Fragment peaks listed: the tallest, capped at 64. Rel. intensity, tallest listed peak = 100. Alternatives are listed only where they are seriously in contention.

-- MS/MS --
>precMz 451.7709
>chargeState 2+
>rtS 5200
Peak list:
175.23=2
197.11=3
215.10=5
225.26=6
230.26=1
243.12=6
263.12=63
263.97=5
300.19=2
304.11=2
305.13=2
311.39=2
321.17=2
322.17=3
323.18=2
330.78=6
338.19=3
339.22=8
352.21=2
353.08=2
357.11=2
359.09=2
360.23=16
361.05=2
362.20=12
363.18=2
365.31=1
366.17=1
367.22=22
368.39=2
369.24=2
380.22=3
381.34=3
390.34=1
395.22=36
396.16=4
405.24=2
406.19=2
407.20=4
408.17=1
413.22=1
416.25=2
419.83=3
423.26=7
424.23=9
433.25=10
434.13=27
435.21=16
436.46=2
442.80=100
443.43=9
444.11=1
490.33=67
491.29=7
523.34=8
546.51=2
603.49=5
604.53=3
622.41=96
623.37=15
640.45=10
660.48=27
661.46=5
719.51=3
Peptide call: ELGLKVPF [99%]
Mods: none; Chemical formula: C44H71N9O11; Error: -0.1 ppm; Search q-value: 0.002; Protein match: Branched-chain amino acid transport system substrate-binding protein (HNR31_002564, A0A7V9Z872); Location: 261-268; Measured neutral mass: 901.527 Da; Specificity: one end was not made by the enzyme; Order not fixed by the main ion series: E1-L2, P7-F8
Peak identities: a2 = 215.10, b2-H2O = 225.26, b2 = 243.12, y2 = 263.12, y6^2 = 330.78, y3 = 362.20, y3 M+1 = 363.18, b4-H2O = 395.22, b4-H2O M+1 = 396.16, precursor-H2O^2 = 442.80, y4 = 490.33, y4 M+1 = 491.29, b5-H2O = 523.34, y5 = 603.49, b6-H2O = 622.41, b6 = 640.45, y6 = 660.48, y6 M+1 = 661.46, b7-H2O = 719.51

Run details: Sample: Thermaerobacillus caldiproteolyticus. Experimental condition: strain: 1A02591; material: culture supernatant (secretome); medium: casein medium (0.3% casein, 0.2% yeast extract, artificial seawater, pH 7.5); time: 12 h growth at 55°C; extract: TCA/acetone precipitated proteins, trypsin digest; genome: JAEILW000000000. Cleaved with trypsin. MS instrument: LTQ Orbitrap Elite | fragmentation: CID. The fragment scans are low resolution (about ±0.5 m/z).